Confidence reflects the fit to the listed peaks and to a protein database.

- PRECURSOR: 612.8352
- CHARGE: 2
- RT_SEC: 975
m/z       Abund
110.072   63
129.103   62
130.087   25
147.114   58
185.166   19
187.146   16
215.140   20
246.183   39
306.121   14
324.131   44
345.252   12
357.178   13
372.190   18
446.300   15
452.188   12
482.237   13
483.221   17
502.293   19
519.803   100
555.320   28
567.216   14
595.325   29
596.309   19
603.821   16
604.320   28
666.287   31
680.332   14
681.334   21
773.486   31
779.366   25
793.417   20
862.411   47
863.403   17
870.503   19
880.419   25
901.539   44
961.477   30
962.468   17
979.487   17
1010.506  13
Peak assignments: 147.114 (y1); 246.183 (y2); 345.252 (y3); 446.300 (y4); 773.486 (y7); 901.539 (y8); 519.803 (y9^2); 555.320 (y10^2); 324.131 (b3); 452.188 (b4); 567.216 (b5); 666.287 (b6); 779.366 (b7); 880.419 (b8); 979.487 (b9); 129.103 (y1-H2O); 130.087 (y1-NH3); 306.121 (b3-H2O); 862.411 (b8-H2O); 961.477 (b9-H2O); 962.468 (b9-NH3); 604.320 (prec-NH3^2); 187.146 (int. LT-CO); 215.140 (int. LT); 110.072 (imm(H))
Leading candidate: DAHQDVLTVVK [confident]
Calculated monoisotopic mass: 1223.6510 Da; Bonds covered: 10 of 10; Taxon: Acididesulfobacillus acetoxydans; Measured neutral mass: 1223.656 Da; Order not shown by the fragments: none

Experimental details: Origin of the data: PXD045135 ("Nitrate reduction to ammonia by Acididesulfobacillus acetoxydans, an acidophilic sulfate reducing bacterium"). Taxonomy: Acididesulfobacillus acetoxydans. Sample details: strain: DSM 29876; material: cells; medium: anoxic basal medium with glycerol and yeast extract; time: mid-exponential phase; treatment: nitrate as electron acceptor (20 mM nitrate). Digestion enzyme: trypsin. Setup: Orbitrap Exploris 480, HCD.